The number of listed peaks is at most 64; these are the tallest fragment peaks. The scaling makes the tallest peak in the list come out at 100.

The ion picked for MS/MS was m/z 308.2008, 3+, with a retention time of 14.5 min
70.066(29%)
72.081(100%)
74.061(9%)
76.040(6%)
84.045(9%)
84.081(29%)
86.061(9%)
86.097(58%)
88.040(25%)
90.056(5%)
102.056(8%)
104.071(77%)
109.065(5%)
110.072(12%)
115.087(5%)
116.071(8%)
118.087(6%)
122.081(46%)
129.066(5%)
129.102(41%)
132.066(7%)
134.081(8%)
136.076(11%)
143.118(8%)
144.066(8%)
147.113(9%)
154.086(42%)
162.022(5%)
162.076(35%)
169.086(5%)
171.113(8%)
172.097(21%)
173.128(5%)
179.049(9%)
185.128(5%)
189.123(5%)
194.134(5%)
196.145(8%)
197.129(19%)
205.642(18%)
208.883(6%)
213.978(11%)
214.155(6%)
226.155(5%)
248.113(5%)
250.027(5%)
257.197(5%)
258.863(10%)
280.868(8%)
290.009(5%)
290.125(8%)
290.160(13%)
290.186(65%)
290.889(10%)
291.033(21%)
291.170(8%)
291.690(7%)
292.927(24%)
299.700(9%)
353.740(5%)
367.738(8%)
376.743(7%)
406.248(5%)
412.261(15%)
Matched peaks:
  90.056 y1 +A
  189.123 y2 +V
  291.690 y5^2+ +HKK
  376.743 y7^2+ +GI
  412.261 y8^2+ +A
  171.113 b2 +VA
  367.738 b7^2+
  143.118 a2
  72.081 immonium V
  84.081 immonium K-NH3
  86.097 immonium L/I
  110.072 immonium H
Best hit: VAGIHKKVA 0.95
Modified residues: none | Formula: C42H75N13O10 | Theoretical neutral mass: 921.5760 Da | Mass error: +5.0 ppm | Share of listed intensity explained: 26% | Backbone bonds with an ion: 5 of 8 | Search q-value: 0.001 | Organism: Homo sapiens

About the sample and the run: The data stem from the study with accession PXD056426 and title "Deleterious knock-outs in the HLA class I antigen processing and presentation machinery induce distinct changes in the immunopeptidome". Organism(s): Homo sapiens. Protease digestion: not performed. Mass spectrometer Q Exactive HF, fragmentation HCD.